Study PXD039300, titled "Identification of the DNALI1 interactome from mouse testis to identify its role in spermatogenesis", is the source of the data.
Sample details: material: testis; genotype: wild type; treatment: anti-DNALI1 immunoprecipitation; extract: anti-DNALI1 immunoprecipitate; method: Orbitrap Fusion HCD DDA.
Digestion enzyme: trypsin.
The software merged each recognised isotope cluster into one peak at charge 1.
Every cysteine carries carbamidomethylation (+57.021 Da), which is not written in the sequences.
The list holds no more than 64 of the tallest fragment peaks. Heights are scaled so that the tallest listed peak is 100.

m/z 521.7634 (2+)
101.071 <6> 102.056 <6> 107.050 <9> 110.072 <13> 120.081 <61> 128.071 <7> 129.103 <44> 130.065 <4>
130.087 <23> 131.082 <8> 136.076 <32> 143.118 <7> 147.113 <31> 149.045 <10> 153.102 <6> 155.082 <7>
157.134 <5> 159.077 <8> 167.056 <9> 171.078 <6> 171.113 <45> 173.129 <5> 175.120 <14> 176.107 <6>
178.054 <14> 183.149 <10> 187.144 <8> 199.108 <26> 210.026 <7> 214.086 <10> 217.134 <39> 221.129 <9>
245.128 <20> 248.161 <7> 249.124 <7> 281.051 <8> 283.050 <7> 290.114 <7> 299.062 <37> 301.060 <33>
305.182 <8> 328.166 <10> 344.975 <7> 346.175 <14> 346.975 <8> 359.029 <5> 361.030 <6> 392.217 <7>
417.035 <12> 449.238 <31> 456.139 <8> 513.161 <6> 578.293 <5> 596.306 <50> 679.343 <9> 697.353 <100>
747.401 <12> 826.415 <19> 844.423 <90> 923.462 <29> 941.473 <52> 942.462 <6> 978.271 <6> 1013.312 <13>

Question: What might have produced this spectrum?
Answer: TPFTFGSGTK - very high

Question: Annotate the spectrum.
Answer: y7+ = 697.35 | y8+ = 844.42 | imm. F = 120.08 | y9+ = 941.47 | y6+ = 596.31 | a2+ = 171.11 | y1-H2O+ = 129.10 | internal PF-CO = 217.13 | y1+ = 147.11 | y5+ = 449.24 | y9-H2O+ = 923.46 | b2+ = 199.11 | y1-NH3+ = 130.09 | internal PF = 245.13 | y8-H2O+ = 826.42 | b3+ = 346.18 | b3-H2O+ = 328.17 | y7-H2O+ = 679.34 | internal FT-CO = 221.13 | internal GT-CO = 131.08 | internal GT = 159.08 | y3+ = 305.18 | y4+ = 392.22 | y2+ = 248.16 | internal FT = 249.12 | y6-H2O+ = 578.29

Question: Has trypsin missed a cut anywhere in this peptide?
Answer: None present.